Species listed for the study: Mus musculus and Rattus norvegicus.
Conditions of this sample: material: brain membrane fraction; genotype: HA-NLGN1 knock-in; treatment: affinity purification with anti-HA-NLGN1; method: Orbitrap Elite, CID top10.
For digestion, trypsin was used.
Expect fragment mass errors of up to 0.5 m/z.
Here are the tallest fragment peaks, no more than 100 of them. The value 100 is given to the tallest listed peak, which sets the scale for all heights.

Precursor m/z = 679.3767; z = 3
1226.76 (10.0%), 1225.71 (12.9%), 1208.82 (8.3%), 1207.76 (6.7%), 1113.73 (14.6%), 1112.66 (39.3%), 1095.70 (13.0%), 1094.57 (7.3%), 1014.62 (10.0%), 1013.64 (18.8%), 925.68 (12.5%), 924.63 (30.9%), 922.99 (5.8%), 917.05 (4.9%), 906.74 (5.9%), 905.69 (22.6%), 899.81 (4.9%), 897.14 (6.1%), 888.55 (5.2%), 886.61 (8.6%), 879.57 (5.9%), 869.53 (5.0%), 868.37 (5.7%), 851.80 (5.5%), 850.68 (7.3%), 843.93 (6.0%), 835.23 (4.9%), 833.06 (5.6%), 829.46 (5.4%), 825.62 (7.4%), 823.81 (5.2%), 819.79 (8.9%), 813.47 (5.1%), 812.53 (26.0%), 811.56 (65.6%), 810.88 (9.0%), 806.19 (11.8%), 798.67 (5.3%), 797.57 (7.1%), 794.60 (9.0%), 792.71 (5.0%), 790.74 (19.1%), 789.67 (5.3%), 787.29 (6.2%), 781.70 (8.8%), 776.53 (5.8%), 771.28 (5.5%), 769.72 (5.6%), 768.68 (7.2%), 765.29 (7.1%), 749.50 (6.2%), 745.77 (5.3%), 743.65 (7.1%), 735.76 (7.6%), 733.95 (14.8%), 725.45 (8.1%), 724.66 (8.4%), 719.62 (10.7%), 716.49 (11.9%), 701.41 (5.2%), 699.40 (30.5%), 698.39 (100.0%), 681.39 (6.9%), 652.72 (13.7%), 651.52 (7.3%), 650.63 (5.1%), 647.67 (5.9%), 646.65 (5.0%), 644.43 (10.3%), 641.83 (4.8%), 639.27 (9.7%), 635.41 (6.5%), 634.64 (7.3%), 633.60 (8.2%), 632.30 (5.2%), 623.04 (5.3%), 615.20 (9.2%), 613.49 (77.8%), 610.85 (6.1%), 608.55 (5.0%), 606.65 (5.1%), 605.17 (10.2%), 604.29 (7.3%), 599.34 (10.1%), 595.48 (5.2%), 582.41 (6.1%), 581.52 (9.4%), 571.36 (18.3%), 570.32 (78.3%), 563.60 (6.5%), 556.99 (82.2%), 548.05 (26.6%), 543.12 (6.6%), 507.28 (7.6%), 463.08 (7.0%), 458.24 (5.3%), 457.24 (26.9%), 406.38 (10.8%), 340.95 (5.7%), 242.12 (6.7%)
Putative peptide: ILTATVDNANVLLQID[-18.0106]NAR
Confidence in the match: fairly confident, 85%
Alternative assignments: none close
Mods: dehydration on D16
Calculated monoisotopic mass: 2035.1062 Da
Protein's organism: Homo sapiens
Residues the ladder does not order: T3-A4, T5-V6, D7-N8, A9-N10, D16-R19
Assignments: 457.24 y4, 570.32 y5 +I, 698.39 y6 +Q, 811.56 y7 +L, 406.38 y7^2+, 924.63 y8 +L, 1208.82 y11 +ANV, 605.17 y11^2+, 719.62 y13^2+ +DN, 819.79 y15^2+ +TV, 905.69 y17^2+ +TA, 599.34 b6, 1013.64 b10, 507.28 b10^2+, 1112.66 b11 +V, 556.99 b11^2+, 1225.71 b12 +L, 613.49 b12^2+, 733.95 b14^2+ +LQ, 790.74 b15^2+ +I, 681.39 y6-17, 548.05 b11-18^2+, 781.70 b15-18^2+, 458.24 y4 M+1, 571.36 y5 M+1, 699.40 y6 M+1, 812.53 y7 M+1, 925.68 y8 M+1, 1014.62 b10 M+1, 1113.73 b11 M+1, 1226.76 b12 M+1